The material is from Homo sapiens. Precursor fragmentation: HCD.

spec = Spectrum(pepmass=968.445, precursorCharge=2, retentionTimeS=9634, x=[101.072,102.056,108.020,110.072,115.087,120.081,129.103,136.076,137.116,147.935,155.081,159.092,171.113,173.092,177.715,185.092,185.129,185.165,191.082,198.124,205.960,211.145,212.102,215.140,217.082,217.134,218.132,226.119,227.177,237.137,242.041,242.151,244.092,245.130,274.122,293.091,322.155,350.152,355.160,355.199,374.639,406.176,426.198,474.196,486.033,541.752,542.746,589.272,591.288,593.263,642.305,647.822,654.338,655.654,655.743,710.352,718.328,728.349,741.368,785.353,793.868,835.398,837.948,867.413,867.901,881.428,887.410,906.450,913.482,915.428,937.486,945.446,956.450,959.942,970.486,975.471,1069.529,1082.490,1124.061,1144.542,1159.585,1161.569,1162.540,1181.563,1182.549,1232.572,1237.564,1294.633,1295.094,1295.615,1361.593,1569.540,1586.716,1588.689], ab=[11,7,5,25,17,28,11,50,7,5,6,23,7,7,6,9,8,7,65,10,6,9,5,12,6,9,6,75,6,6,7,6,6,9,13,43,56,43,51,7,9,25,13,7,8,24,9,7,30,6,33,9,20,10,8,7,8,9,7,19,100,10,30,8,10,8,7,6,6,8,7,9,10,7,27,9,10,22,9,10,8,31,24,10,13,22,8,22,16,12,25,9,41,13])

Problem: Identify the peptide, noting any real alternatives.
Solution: YWPQEAGEYAVHVLC(+57.02)N (prob. 99%)

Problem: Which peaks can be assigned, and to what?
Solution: 293.091 is y2, 406.176 is y3, 642.305 is y5, 741.368 is y6, 975.471 is y8, 1232.572 is y11, 1361.593 is y12, 1586.716 is y14, 793.868 is y14++, 350.152 is b2, 785.353 is y14-NH3++, 322.155 is a2, 355.160 is internal-PQE, 426.198 is internal-PQEA, 101.072 is imm(Q), 102.056 is imm(E), 110.072 is imm(H), 136.076 is imm(Y), 159.092 is imm(W)